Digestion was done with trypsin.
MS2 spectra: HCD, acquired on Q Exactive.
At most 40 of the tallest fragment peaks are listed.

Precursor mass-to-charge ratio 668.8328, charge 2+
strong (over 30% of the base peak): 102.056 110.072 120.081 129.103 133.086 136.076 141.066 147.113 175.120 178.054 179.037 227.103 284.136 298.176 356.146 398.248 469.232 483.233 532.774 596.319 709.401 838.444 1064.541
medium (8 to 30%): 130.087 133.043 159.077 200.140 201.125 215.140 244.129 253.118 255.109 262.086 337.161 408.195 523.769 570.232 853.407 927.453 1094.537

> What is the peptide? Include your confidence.
GTNPEELIGAAHAG
Match probability: 99%

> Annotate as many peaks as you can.
- 284.136: y3
- 483.233: y6
- 596.319: y7
- 709.401: y8
- 838.444: y9
- 1064.541: y11
- 532.774: y11++
- 159.077: b2
- 337.161: y4-H2O
- 523.769: y11-H2O++
- 141.066: b2-H2O
- 255.109: b3-H2O
- 356.146: int PEE
- 469.232: int PEEL
- 102.056: immonium E
- 110.072: immonium H

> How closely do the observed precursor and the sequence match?
The theoretical value, m/z 668.8282, yields a relative error of +6.8 ppm.

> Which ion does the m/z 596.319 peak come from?
m/z 596.319 is assigned as y7, that is, the last 7 residues (IGAAHAG), charge 1+.

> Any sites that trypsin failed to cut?
There are none.

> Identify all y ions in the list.
y3, y6, y7, y8, y9 and y11.